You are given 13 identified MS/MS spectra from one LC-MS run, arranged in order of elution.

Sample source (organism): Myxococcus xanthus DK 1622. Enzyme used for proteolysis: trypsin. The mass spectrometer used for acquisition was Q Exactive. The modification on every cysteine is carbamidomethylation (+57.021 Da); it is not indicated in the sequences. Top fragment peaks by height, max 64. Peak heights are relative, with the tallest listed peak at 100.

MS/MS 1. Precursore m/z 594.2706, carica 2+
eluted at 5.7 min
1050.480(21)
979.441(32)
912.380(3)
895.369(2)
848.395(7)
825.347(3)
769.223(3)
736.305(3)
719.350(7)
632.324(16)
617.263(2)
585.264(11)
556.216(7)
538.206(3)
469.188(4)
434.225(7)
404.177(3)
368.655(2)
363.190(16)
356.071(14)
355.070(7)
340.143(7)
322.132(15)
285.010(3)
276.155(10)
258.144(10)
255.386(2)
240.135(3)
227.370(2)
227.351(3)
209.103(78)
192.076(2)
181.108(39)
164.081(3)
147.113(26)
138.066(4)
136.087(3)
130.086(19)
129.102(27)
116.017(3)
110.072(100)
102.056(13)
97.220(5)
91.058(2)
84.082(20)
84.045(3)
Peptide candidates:
1) HAMESPTASEK (0.99)
Modifications: none
Observed mass: 1186.527 Da
Order not shown by the fragments: P6-T7
Interpreted peaks:
110.072	immonium H
209.103	b2
181.108	a2
979.441	y9
129.102	y1-H2O
147.113	y1
1050.480	y10
84.082	immonium K-NH3
130.086	y1-NH3
632.324	y6
363.190	y3
322.132	b3-H2O
102.056	immonium E
585.264	precursor-H2O++
276.155	y2
258.144	y2-H2O
434.225	y4
848.395	y8
719.350	y7
340.143	b3
556.216	b5
469.188	b4
84.045	immonium E-H2O
825.347	b8
736.305	b7-H2O
404.177	b8-H2O++
538.206	b5-H2O
912.380	b9
368.655	b7-H2O++

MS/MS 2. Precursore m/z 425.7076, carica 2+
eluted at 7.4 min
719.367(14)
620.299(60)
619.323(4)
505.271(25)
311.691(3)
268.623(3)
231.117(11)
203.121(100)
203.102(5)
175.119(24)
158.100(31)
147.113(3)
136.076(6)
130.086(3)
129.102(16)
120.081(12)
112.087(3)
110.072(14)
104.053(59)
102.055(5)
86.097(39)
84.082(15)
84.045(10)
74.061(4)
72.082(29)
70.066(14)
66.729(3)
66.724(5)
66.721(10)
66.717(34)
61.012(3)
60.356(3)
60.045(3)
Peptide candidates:
1) MVDSSGVR (0.98)
Modifications: none
Observed mass: 849.401 Da
Order not shown by the fragments: S4-V7
Interpreted peaks:
203.121	a2
620.299	y6
104.053	immonium M
72.082	immonium V
505.271	y5
175.119	y1
719.367	y7
231.117	b2
112.087	immonium R-NH3
60.045	immonium S

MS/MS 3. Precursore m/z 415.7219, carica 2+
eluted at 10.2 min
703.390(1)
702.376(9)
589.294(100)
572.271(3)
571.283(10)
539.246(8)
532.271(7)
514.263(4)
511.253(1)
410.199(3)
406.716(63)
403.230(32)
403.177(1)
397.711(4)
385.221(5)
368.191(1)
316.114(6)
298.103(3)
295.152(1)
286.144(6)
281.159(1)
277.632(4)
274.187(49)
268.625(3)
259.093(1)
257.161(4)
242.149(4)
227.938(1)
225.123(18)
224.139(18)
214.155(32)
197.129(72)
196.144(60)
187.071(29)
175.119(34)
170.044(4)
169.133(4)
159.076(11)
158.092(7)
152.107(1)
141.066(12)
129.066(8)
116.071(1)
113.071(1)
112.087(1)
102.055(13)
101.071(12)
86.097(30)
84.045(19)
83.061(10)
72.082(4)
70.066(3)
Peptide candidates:
1) QLGEEVR (0.99)
Modifications: none
Observed mass: 829.429 Da
Order not shown by the fragments: none
Interpreted peaks:
589.294	y5
406.716	precursor-H2O++
274.187	y2
175.119	y1
403.230	y3
214.155	a2
86.097	immonium L/I
187.071	internal GE
84.045	immonium E-H2O
225.123	b2-NH3
224.139	b2-H2O
102.055	immonium E
101.071	a1
159.076	internal GE-CO
571.283	y5-H2O
702.376	y6
539.246	b5-H2O
532.271	y4
158.092	y1-NH3
316.114	internal GEE
286.144	y5-H2O++
385.221	y3-H2O
514.263	y4-H2O
242.149	b2
72.082	immonium V
257.161	y2-NH3
572.271	y5-NH3
410.199	b4-H2O
298.103	internal GEE-H2O
281.159	b3-H2O
112.087	immonium R-NH3
295.152	y5++
259.093	internal EE

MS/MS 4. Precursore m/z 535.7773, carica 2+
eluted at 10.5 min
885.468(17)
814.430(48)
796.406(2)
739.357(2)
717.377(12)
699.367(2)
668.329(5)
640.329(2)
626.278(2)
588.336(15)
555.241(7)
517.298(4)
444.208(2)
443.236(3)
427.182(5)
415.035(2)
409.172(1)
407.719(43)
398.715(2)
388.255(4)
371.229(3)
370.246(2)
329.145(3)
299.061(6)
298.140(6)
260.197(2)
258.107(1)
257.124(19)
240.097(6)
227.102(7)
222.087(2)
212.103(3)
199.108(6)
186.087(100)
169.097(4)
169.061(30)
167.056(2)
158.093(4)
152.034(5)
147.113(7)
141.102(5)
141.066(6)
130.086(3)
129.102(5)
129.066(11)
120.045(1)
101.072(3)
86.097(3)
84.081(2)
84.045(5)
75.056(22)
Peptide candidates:
1) GQAPEAEQLK (0.99)
Modifications: none
Observed mass: 1069.540 Da
Order not shown by the fragments: G1-Q2
Interpreted peaks:
186.087	b2
814.430	y7
407.719	y7++
169.061	b2-NH3
257.124	b3
885.468	y8
588.336	y5
717.377	y6
555.241	internal PEAEQ
227.102	internal PE
147.113	y1
298.140	internal APE
199.108	internal PE-CO
240.097	b3-NH3
668.329	internal PEAEQL
427.182	internal PEAE
141.102	internal AP-CO
84.045	immonium E-H2O
129.102	y1-H2O
158.093	a2
388.255	y3
169.097	internal AP
517.298	y4
329.145	internal AEQ
130.086	y1-NH3
86.097	immonium L/I
443.236	y8++
101.072	immonium Q
371.229	y3-NH3
370.246	y3-H2O
260.197	y2
84.081	immonium K-NH3
398.715	y7-H2O++
699.367	y6-H2O
258.107	internal EQ

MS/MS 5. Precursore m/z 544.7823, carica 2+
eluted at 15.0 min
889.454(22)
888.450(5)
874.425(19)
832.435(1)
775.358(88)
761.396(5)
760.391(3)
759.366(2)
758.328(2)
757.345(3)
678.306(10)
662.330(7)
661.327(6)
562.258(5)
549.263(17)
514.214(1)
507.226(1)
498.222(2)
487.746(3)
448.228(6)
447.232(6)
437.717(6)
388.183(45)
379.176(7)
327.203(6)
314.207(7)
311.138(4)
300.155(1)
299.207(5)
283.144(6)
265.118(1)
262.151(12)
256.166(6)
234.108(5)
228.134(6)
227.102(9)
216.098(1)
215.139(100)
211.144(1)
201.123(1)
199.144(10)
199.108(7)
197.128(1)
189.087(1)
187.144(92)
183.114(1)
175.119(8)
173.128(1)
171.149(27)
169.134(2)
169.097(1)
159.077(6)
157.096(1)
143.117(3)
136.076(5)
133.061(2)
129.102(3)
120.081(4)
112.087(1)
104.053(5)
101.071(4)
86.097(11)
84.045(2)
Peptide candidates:
1) TIVPETGESR (0.99)
Modifications: none
Observed mass: 1087.550 Da
Order not shown by the fragments: T1-I2, T6-E8
Interpreted peaks:
215.139	b2
187.144	a2
775.358	y7
388.183	y7++
874.425	y8
549.263	y5
262.151	y2
86.097	immonium L/I
678.306	y6
227.102	internal PE
175.119	y1
379.176	y7-H2O++
199.108	internal PE-CO
314.207	b3
437.717	y8++
159.077	internal TG
757.345	y7-H2O
758.328	y7-NH3
84.045	immonium E-H2O
197.128	b2-H2O
514.214	internal PETGE
112.087	immonium R-NH3

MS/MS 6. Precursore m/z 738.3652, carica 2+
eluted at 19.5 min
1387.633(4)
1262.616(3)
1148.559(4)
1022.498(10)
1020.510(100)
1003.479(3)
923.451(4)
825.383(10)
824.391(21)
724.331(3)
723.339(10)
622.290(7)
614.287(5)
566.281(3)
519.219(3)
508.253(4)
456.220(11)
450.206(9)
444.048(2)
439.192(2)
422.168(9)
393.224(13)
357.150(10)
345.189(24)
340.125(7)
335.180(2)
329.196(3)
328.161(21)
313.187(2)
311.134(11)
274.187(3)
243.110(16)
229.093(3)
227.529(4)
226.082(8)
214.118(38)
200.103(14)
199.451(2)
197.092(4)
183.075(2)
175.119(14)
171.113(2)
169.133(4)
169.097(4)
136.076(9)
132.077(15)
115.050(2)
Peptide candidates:
1) VNNQPVTTNDAFR (0.99)
Modifications: none
Observed mass: 1474.716 Da
Order not shown by the fragments: V1-N2, A11-F12
Interpreted peaks:
1020.510	y9
214.118	b2
824.391	y7
328.161	b3
243.110	internal NQ
175.119	y1
393.224	y3
311.134	b3-NH3
456.220	b4
723.339	y6
357.150	internal NNQ
622.290	y5
197.092	b2-NH3
1148.559	y10
923.451	y8
508.253	y4
229.093	internal NN
566.281	y10-NH3++
1003.479	y9-NH3
1262.616	y11
439.192	b4-NH3

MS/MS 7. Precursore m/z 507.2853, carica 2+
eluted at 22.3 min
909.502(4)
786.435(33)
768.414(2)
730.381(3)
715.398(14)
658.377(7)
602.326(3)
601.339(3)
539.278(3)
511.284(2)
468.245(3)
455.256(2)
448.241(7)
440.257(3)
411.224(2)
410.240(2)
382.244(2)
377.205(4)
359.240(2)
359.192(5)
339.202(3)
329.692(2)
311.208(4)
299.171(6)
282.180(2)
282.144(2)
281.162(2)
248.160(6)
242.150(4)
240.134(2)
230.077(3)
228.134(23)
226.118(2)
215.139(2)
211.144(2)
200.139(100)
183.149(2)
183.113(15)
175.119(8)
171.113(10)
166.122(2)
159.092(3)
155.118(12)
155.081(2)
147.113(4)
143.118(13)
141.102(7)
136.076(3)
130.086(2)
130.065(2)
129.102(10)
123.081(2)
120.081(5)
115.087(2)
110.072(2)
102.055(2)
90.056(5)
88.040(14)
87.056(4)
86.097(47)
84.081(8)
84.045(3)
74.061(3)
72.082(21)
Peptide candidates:
1) NIAGPLAETK (0.99)
Modifications: none
Observed mass: 1012.556 Da
Order not shown by the fragments: N1-I2
Interpreted peaks:
200.139	a2
86.097	immonium L/I
786.435	y8
228.134	b2
715.398	y7
129.102	y1-H2O
84.081	immonium K-NH3
658.377	y6
448.241	y4
299.171	b3
248.160	y2
359.192	y3-H2O
242.150	internal IAG
377.205	y3
147.113	y1
87.056	a1
74.061	immonium T
339.202	internal IAGP
84.045	immonium E-H2O
329.692	y6++
226.118	internal AGP
183.149	internal PL-CO
102.055	immonium E
155.081	internal GP
211.144	internal PL
281.162	y5++
282.180	internal PLA
411.224	internal PLAE
130.086	y1-NH3
282.144	b3-NH3

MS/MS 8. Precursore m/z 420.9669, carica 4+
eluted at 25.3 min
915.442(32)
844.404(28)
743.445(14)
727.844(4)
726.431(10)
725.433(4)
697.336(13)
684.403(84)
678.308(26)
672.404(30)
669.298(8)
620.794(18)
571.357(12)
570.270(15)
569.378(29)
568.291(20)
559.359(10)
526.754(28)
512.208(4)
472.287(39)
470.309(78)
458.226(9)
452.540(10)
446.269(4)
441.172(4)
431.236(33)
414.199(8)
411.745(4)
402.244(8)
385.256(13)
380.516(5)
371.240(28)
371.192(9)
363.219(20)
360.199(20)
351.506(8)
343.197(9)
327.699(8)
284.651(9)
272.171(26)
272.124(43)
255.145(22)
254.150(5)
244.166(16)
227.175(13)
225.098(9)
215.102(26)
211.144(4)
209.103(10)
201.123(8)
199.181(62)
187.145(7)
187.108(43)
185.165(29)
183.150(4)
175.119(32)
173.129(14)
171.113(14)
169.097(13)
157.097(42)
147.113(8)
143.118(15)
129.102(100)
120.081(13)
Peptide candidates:
1) LLVDTSHAFEHAGQR (0.99)
Modifications: none
Observed mass: 1679.838 Da
Order not shown by the fragments: G13-Q14
Interpreted peaks:
199.181	a2
431.236	y4
915.442	y8
175.119	y1
844.404	y7
526.754	y9++
678.308	y12++
360.199	y3
568.291	y5
620.794	y11++
570.270	y10++
227.175	b2
697.336	y6
120.081	immonium F
452.540	y12+++
458.226	y8++
284.651	y5++
351.506	y9+++
414.199	y11+++
669.298	y12-H2O++
380.516	y10+++
441.172	internal DTSH
727.844	y13++

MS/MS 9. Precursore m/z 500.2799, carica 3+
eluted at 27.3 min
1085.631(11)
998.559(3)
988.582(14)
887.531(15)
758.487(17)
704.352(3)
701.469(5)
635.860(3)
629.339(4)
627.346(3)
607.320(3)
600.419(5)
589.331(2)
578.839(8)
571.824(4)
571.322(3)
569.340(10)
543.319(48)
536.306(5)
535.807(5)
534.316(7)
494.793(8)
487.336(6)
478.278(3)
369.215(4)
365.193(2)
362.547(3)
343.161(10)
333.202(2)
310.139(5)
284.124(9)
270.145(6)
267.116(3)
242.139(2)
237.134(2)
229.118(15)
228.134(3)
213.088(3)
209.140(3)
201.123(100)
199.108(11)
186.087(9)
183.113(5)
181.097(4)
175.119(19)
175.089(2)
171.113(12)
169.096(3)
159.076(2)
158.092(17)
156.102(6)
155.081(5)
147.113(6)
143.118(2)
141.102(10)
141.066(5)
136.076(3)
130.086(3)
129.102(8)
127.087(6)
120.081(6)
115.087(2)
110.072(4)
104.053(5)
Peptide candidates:
1) DINAPTEGTLALKR (0.99)
Modifications: none
Observed mass: 1497.818 Da
Order not shown by the fragments: D1-I2, A11-K13
Interpreted peaks:
201.123	a2
543.319	y10++
175.119	y1
158.092	y1-NH3
758.487	y7
229.118	b2
887.531	y8
988.582	y9
171.113	internal PT-CO
1085.631	y10
199.108	internal PT
343.161	b3
141.102	internal AP-CO
186.087	internal NA
494.793	y9++
578.839	y11++
534.316	y10-H2O++
487.336	y4
270.145	internal APT
600.419	y5
141.066	internal GT-H2O
701.469	y6
181.097	internal PT-H2O
627.346	y12-NH3++
169.096	internal AP
228.134	internal IN
635.860	y12++
159.076	internal GT

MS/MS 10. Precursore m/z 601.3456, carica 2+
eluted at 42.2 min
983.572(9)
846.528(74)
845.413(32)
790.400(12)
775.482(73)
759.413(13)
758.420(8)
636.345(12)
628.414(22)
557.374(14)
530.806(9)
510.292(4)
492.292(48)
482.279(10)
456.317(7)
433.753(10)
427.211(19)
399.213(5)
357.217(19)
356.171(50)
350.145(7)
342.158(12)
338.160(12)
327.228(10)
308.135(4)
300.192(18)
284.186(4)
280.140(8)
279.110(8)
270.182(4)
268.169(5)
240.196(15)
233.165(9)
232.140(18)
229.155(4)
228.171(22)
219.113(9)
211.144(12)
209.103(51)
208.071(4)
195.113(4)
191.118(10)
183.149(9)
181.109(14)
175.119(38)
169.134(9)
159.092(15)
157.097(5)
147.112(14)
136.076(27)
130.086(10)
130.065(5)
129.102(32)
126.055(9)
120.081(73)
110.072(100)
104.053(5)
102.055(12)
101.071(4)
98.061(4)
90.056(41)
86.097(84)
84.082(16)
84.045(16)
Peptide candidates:
1) FAHAFAGLLVR (0.99)
Modifications: none
Observed mass: 1200.677 Da
Order not shown by the fragments: F1-A2, G7-V10
Interpreted peaks:
110.072	immonium H
86.097	immonium L/I
846.528	y8
775.482	y7
120.081	immonium F
209.103	internal AH
356.171	b3
492.292	y9++
175.119	y1
628.414	y6
427.211	b4
181.109	internal AH-CO
557.374	y5
338.160	b3-H2O
191.118	a2
983.572	y9
219.113	b2
280.140	internal AHA
399.213	b8-H2O++

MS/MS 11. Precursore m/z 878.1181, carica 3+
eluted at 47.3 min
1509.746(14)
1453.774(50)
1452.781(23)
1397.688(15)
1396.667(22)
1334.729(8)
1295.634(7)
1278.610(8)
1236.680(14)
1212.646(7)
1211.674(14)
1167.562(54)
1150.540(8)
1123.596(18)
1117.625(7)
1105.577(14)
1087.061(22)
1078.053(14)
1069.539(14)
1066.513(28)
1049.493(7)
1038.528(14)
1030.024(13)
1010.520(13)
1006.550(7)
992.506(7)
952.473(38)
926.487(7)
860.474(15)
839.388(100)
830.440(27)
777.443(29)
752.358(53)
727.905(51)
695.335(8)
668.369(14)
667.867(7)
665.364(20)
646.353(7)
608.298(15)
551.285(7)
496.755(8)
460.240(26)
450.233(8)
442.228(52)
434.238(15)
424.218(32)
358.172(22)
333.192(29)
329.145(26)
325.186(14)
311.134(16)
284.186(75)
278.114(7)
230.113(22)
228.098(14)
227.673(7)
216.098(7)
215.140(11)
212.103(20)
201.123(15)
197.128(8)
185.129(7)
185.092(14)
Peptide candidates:
1) LSGTTPPPGTTLLTQTNLSGSSSTWK (0.99)
Modifications: none
Observed mass: 2631.332 Da
Order not shown by the fragments: L1-S2, G3-T5, P7-T11, W25-K26
Interpreted peaks:
839.388	y8
1167.562	y11
752.358	y7
442.228	b5-H2O
952.473	y9
333.192	y2
1066.513	y10
460.240	b5
1396.667	y13
1087.061	y21++
230.113	internal TQ
212.103	internal TQ-H2O
1123.596	b12
201.123	b2
434.238	y3
608.298	y5
1236.680	b13
1078.053	y21-H2O++
1038.528	y20++
1105.577	b12-H2O
1509.746	y14
1010.520	b11
1030.024	y20-NH3++
215.140	internal TL
450.233	internal PPPGT
1150.540	y11-NH3
197.128	internal TL-H2O
1278.610	y12-NH3
695.335	y6
551.285	internal PPPGTT
1295.634	y12
992.506	b11-H2O
1049.493	y10-NH3
216.098	internal TN

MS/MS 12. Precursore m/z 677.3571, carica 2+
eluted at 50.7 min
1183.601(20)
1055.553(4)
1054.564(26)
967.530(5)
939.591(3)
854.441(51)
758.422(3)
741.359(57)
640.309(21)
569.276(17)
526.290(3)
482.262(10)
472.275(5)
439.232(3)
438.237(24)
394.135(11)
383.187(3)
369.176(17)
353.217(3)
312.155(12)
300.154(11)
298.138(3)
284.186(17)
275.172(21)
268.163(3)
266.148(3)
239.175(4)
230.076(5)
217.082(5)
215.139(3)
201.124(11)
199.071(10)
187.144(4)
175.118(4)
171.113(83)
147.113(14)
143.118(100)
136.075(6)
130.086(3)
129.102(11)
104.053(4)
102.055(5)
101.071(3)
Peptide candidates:
1) AVESLLTAMYGAK (0.99)
Modifications: none
Observed mass: 1352.700 Da
Order not shown by the fragments: A1-V2, G11-A12
Interpreted peaks:
143.118	a2
171.113	b2
741.359	y7
854.441	y8
1054.564	y10
438.237	y4
275.172	y3
640.309	y6
1183.601	y11
569.276	y5
369.176	b4-H2O
147.113	y1
201.124	y2-NH3
129.102	y1-H2O
300.154	b3
199.071	internal ES-H2O
482.262	b5-H2O
136.075	immonium Y
967.530	y9
102.055	immonium E
217.082	internal ES
104.053	immonium M
187.144	internal LT-CO
215.139	internal LT
130.086	y1-NH3

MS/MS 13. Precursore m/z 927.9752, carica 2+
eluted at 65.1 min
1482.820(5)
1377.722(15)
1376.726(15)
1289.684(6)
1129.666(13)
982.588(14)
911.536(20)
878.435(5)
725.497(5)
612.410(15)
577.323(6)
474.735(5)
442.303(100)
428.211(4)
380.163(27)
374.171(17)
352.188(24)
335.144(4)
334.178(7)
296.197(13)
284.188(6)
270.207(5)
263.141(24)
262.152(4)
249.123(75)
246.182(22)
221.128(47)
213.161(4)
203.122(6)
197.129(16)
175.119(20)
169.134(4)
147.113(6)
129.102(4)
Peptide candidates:
1) TFMVSCFAGEIGIPVVK (0.99)
Modifications: only the fixed ones
Observed mass: 1853.936 Da
Order not shown by the fragments: T1-F2, A8-E10, G12-I13, P14-V15
Interpreted peaks:
442.303	y4
249.123	b2
221.128	a2
380.163	b3
246.182	y2
197.129	internal PV
1377.722	y13 13C
1376.726	y13
612.410	y6
982.588	y10
1129.666	y11
296.197	internal PVV
1289.684	y12
147.113	y1
725.497	y7
129.102	y1-H2O
169.134	internal PV-CO